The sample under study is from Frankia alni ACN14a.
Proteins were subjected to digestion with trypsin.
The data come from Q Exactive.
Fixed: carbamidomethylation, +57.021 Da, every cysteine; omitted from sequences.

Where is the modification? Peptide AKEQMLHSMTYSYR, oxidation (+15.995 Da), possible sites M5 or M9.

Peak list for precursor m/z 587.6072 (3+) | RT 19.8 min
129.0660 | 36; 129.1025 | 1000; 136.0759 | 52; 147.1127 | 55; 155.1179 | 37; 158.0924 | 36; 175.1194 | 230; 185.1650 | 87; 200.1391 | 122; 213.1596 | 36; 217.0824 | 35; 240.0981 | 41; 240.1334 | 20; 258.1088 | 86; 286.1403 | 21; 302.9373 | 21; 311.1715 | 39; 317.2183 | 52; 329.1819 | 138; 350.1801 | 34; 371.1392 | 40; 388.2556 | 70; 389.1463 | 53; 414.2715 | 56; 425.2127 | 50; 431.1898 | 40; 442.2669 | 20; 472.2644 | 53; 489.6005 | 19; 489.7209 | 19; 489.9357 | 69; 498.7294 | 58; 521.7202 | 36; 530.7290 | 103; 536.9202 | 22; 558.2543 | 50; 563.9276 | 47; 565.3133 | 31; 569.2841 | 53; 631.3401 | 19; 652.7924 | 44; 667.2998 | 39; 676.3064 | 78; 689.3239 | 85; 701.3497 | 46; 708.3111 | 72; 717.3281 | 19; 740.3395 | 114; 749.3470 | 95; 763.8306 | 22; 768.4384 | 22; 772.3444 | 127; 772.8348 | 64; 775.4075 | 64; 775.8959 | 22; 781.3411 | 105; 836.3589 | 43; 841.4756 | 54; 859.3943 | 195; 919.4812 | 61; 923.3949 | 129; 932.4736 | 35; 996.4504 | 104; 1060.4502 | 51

y8++ at 530.7290, y7 at 923.3949 and y8 at 1060.4502 can be matched with the modification on M9, but not with it on M5. The modified residue is M9: AKEQMLHSM[Oxidation]TYSYR.

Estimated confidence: 99%
Assigned peaks:
136.0759  immonium Y
158.0924  y1-NH3
175.1194  y1
200.1391  b2
311.1715  b3-H2O
329.1819  b3
371.1392  int. EQM-H2O
389.1463  int. EQM
425.2127  y3
498.7294  y8-CH4SO++
521.7202  y8-H2O++
530.7290  y8++
563.9276  y13+++
652.7924  y10++
689.3239  y5
708.3111  y11-NH3++
749.3470  y12-CH4SO++
772.8348  y12-NH3++
781.3411  y12++
836.3589  y6
859.3943  y7-CH4SO
923.3949  y7
996.4504  y8-CH4SO
1060.4502  y8